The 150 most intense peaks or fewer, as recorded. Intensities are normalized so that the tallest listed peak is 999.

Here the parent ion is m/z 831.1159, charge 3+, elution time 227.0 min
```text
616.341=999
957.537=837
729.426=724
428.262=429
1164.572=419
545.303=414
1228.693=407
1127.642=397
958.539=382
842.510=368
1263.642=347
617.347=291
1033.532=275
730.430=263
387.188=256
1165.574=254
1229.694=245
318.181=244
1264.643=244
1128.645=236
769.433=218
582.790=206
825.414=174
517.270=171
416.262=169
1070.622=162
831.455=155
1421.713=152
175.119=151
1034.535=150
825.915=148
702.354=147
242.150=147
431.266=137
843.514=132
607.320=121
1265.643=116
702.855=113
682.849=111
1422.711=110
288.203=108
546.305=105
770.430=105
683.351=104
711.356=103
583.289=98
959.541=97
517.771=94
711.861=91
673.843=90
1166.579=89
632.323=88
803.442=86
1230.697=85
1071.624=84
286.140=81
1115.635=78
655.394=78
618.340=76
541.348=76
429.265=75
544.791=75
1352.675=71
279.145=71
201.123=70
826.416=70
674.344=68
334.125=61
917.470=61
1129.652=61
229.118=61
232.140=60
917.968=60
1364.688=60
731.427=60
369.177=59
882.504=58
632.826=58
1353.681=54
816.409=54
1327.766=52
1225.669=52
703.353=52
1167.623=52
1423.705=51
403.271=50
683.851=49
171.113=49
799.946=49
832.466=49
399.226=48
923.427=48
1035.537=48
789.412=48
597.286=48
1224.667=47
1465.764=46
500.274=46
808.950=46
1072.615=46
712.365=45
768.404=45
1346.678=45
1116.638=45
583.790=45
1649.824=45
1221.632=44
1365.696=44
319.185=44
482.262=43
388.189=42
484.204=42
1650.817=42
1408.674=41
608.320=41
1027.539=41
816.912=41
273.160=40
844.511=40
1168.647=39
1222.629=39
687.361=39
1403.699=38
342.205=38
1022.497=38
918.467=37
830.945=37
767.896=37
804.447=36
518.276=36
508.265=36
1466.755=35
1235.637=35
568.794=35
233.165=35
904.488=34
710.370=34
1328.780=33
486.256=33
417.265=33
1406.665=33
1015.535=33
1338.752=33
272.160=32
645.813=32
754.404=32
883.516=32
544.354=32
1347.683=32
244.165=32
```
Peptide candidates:
- IQVEHPVTEMVTGIDLIAEQLR | 99%
Modifications: none; Precursor error: +4.3 ppm; Bond coverage: 17 of 21; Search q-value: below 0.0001; Neutral mass: 2490.326 Da; Residues the ladder does not order: I1-Q2, V3-H5, P6-V7
Explained peaks: 171.113: int. GI, 175.119: y1, 201.123: int. VT, 229.118: int. VE, 242.150: b2, 272.160: int. TGI, 286.140: int. GID, 288.203: y2, 342.205: int. IDL, 387.188: int. TGID, 388.189: int. TGID M+1, 399.226: int. GIDL, 416.262: y3, 417.265: y3 M+1, 508.265: b9-H2O++, 517.270: b9++, 517.771: b9++ M+1, 518.276: b9++ M+2, 545.303: y4, 546.305: y4 M+1, 582.790: b10++, 583.289: b10++ M+1, 583.790: b10++ M+2, 607.320: b5, 608.320: b5 M+1, 616.341: y5, 617.347: y5 M+1, 632.323: b11++, 632.826: b11++ M+1, 673.843: b12-H2O++, 674.344: b12-H2O++ M+1, 682.849: b12++, 683.351: b12++ M+1, 683.851: b12++ M+2, 702.354: b13-H2O++, 702.855: b13-H2O++ M+1, 703.353: b13-H2O++ M+2, 711.356: b13++, 711.861: b13++ M+1, 712.365: b13++ M+2, 729.426: y6, 730.430: y6 M+1, 731.427: y6 M+2, 767.896: b14++, 768.404: b14++ M+1, 803.442: b7, 804.447: b7 M+1, 816.409: b15-H2O++, 816.912: b15-H2O++ M+1, 825.414: b15++, 825.915: b15++ M+1, 826.416: b15++ M+2, 842.510: y7, 843.514: y7 M+1, 844.511: y7 M+2, 904.488: b8, 957.537: y8, 958.539: y8 M+1, 959.541: y8 M+2, 1033.532: b9, 1034.535: b9 M+1, 1035.537: b9 M+2, 1070.622: y9, 1071.624: y9 M+1, 1127.642: y10, 1128.645: y10 M+1, 1129.652: y10 M+2, 1164.572: b10, 1165.574: b10 M+1, 1166.579: b10 M+2, 1228.693: y11, 1229.694: y11 M+1, 1230.697: y11 M+2, 1263.642: b11, 1264.643: b11 M+1, 1265.643: b11 M+2, 1327.766: y12, 1328.780: y12 M+1, 1346.678: b12-H2O, 1347.683: b12-H2O M+1, 1364.688: b12, 1365.696: b12 M+1, 1403.699: b13-H2O, 1421.713: b13, 1422.711: b13 M+1, 1423.705: b13 M+2, 1649.824: b15, 1650.817: b15 M+1

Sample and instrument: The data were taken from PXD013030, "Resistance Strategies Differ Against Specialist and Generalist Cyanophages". Recorded for this sample: organism: Synechococcus; treatment: cyanophage infection. Enzyme: trypsin. Spectra from Q Exactive, fragmentation method HCD.